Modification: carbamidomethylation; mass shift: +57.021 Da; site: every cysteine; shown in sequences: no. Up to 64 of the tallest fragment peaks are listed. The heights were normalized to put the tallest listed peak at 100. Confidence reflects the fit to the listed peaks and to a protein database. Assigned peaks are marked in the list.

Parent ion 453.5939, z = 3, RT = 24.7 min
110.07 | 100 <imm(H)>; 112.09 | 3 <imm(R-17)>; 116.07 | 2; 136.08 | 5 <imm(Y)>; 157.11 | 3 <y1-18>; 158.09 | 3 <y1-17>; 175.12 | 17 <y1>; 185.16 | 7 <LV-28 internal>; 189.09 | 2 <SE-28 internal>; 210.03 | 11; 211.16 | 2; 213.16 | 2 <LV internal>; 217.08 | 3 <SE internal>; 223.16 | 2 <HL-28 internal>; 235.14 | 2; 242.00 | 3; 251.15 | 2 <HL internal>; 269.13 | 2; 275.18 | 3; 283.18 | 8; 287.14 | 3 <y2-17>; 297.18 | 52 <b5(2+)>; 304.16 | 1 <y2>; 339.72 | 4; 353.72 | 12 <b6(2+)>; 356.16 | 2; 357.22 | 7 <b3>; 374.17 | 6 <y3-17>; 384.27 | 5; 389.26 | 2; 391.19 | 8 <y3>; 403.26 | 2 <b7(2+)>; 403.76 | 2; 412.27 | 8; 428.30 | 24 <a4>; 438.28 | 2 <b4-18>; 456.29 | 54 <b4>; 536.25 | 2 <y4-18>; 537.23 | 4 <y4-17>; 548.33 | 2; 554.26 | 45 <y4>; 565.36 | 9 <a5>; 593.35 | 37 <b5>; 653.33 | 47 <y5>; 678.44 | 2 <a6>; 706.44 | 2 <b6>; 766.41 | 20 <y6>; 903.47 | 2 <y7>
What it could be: {"RVTVHLVYSER": "confident, 99%"}
Molecular formula: C60H99N19O17; Calculated monoisotopic mass: 1357.7466 Da; Precursor mass error: +9.7 ppm; Bond coverage: 8 of 10; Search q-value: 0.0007; Organism: Mus musculus; Precursor neutral mass: 1357.760 Da; Order not fixed by the main ion series: R1-T3

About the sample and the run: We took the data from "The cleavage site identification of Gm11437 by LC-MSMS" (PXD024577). The origin of the sample is Mus musculus. Sf9 culture medium purified by SP Sepharose and Superdex 200 chromatography, SDS-PAGE with Coomassie stain, in-gel digestion (trypsin, Asp-N+trypsin or trypsin+chymotrypsin), LC-MS/MS on Q Exactive. Experimental condition: strain: Sf9 cells; material: purified protein from culture medium (gel band); genotype: expression of mouse Gm11437-FLAG-His; extract: in-gel digestion. Digestion was done with trypsin. Tandem mass spectra were obtained on Q Exactive.